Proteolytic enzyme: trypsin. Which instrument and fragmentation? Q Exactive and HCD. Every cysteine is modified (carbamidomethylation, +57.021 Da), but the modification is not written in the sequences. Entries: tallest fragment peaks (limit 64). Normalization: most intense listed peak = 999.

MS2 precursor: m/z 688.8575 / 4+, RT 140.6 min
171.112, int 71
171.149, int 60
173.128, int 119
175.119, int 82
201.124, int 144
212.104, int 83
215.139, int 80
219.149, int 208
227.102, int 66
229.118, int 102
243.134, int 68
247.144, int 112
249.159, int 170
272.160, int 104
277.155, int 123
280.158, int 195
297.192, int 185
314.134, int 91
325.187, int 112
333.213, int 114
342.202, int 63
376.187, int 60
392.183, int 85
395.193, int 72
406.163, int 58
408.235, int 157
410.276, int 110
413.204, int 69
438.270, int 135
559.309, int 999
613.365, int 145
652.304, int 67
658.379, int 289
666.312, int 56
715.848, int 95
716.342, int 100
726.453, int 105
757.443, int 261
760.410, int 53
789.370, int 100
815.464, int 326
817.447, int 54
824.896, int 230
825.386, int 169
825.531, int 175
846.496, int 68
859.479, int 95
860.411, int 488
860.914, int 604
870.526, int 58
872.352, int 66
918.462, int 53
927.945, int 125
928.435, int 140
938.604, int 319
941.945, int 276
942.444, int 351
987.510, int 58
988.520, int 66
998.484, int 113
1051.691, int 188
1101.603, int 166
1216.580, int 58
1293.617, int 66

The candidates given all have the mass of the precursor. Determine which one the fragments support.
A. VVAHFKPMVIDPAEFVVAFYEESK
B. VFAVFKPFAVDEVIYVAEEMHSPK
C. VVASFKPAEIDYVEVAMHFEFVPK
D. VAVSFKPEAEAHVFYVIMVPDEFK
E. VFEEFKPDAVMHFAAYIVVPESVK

E, VFEEFKPDAVMHFAAYIVVPESVK.

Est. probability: 99%
Annotation:
219.149 → a2
247.144 → b2
280.158 → y5 2+
314.134 → internal PES
333.213 → y3
376.187 → b3
406.163 → internal FEE
413.204 → internal VPES
559.309 → y5
652.304 → b5
658.379 → y6
715.848 → b12 2+
757.443 → y7
789.370 → b13 2+
824.896 → b14 2+
860.411 → b15 2+
860.914 → b15 2+ isotope
870.526 → y8
941.945 → b16 2+
942.444 → b16 2+ isotope
998.484 → b17 2+
1293.617 → b11
Looks chimeric with: GPGLIIVIPIIDR, charge 2, m/z 688.44; its peaks: y1 175.119, b3 212.104, b4 325.187, b5 438.270, y5 613.365, y6 726.453, y8 938.604, y9 1051.691